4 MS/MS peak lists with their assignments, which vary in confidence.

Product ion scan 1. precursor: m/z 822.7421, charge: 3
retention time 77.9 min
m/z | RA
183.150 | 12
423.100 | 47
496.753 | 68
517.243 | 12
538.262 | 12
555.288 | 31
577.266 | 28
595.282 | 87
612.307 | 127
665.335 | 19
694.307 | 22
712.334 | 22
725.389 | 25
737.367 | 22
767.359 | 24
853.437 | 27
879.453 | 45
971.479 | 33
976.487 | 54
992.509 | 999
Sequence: GPP(ox)GPVGPSGKDGANGIP(ox)GPIGPP(ox)GP(ox)R
P(correct): 15%
Alternatives: GPP(ox)GPVGPSGKDGANGIP(ox)GPIGP(ox)P(ox)GPR (15%)
Localization is not certain.
Annotated peaks under the best match:
* 496.753 = y10++
* 538.262 = y5-NH3
* 555.288 = y5
* 595.282 = y6-NH3
* 612.307 = y6
* 725.389 = y7
* 879.453 = y9
* 992.509 = y10

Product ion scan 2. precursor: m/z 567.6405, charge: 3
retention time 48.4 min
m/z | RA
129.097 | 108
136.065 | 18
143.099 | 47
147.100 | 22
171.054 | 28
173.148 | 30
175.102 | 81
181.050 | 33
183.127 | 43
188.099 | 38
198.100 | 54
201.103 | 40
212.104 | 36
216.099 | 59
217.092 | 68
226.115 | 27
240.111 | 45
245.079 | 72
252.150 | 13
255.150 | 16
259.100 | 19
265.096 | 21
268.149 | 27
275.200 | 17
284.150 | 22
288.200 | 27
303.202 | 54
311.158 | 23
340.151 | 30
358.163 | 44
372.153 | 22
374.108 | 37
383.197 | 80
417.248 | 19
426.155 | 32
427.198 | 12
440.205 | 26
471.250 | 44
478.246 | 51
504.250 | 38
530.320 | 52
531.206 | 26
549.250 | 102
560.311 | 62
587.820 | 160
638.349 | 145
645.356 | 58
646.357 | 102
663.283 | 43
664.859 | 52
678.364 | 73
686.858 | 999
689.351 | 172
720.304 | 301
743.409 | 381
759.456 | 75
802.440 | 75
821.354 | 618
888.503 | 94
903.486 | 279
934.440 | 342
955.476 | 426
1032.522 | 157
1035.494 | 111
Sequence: NTLPTK(me)ETIEQEKR
P(correct): 90%
Alternatives: none
Mass error: -6.3 ppm | Matched intensity: 40% | Cleavages seen: 9 of 13 | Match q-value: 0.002
Annotated peaks:
* 188.099 = a2
* 216.099 = b2
* 560.311 = y4
* 587.820 = y9++
* 638.349 = y10++
* 678.364 = y11-NH3++
* 686.858 = y11++
* 689.351 = y5
* 743.409 = y12++
* 802.440 = y6
* 903.486 = y7
* 1032.522 = y8

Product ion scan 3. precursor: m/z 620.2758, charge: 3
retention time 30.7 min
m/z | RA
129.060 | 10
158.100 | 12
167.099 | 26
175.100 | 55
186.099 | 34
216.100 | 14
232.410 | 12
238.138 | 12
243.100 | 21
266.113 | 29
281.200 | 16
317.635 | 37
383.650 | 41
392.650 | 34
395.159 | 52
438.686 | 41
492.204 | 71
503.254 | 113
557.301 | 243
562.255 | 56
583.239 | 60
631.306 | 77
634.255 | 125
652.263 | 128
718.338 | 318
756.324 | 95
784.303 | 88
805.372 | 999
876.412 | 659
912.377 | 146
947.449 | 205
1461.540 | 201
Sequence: (cam)-HAETSSGGQAASSQEQAR
P(correct): 25%
Alternatives: H(cam)AETSSGGQAASSQEQAR (10%)
Localization is not certain.
Annotated peaks under the best match:
* 383.650 = b8-H2O++
* 395.159 = b3
* 492.204 = b10++
* 503.254 = y4
* 583.239 = b5
* 631.306 = y5
* 652.263 = b6-H2O
* 718.338 = y6
* 756.324 = a8
* 784.303 = b8
* 805.372 = y7
* 876.412 = y8
* 912.377 = b9
* 947.449 = y9

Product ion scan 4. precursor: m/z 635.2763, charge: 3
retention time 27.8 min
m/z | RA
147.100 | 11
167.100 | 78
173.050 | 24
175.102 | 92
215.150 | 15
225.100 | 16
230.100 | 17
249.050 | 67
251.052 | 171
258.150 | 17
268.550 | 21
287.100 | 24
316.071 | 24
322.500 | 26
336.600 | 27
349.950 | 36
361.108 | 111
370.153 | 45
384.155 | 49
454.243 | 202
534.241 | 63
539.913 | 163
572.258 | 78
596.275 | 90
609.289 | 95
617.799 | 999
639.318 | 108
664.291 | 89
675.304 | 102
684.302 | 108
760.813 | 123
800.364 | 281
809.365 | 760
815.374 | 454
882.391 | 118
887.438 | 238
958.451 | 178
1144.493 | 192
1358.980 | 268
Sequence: DGNPGNDGPP(ox)GRDGQP(ox)GHK
P(correct): 35%
Alternatives: none
Annotated peaks:
* 287.100 = b3
* 384.155 = b4
* 454.243 = y4
* 539.913 = y16+++
* 596.275 = int. PP(ox)GRDG
* 609.289 = y12-NH3++
* 617.799 = y12++
* 639.318 = y6
* 675.304 = y13++
* 800.364 = y16-H2O++
* 809.365 = y16++

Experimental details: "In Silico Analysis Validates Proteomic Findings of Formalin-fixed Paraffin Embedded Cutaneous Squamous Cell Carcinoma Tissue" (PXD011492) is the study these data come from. The sample was taken from Homo sapiens. Digest: trypsin. Instrument of acquisition: LTQ Orbitrap.